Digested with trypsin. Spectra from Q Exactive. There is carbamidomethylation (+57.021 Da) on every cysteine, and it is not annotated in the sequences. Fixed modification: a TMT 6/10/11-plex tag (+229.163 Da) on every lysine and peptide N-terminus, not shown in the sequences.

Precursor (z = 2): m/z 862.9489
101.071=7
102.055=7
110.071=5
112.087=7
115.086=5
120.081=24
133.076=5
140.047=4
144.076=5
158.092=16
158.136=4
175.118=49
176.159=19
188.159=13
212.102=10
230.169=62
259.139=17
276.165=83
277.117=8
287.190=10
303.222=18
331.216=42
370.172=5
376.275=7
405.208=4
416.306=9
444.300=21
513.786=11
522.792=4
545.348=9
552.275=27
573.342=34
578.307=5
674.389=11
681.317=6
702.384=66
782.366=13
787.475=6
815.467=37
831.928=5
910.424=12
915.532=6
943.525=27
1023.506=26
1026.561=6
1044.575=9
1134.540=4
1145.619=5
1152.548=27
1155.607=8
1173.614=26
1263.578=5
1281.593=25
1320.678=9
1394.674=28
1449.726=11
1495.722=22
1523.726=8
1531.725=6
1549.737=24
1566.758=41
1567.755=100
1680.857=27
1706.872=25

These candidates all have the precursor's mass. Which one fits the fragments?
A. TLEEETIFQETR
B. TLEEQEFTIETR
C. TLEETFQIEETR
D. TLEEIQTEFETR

Which one? D, TLEEIQTEFETR. Compare the matched b and y ions: 13 for A, 13 for B, 13 for C and 21 for D.

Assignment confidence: 0.99
Annotated peaks: 101.071 = imm Q | 102.055 = imm E | 112.087 = imm R-NH3 | 120.081 = imm F | 158.092 = y1-NH3 | 175.118 = y1 | 230.169 = whole tag | 259.139 = y2-NH3 | 276.165 = y2 | 277.117 = int. EF | 303.222 = a1 | 331.216 = b1 | 405.208 = y3 | 416.306 = a2 | 444.300 = b2 | 545.348 = a3 | 552.275 = y4 | 573.342 = b3 | 674.389 = a4 | 681.317 = y5 | 702.384 = b4 | 782.366 = y6 | 787.475 = a5 | 815.467 = b5 | 910.424 = y7 | 915.532 = a6 | 943.525 = b6 | 1023.506 = y8 | 1026.561 = b7-H2O | 1044.575 = b7 | 1134.540 = y9-H2O | 1145.619 = a8 | 1152.548 = y9 | 1155.607 = b8-H2O | 1173.614 = b8 | 1263.578 = y10-H2O | 1281.593 = y10 | 1320.678 = b9 | 1394.674 = y11 | 1449.726 = b10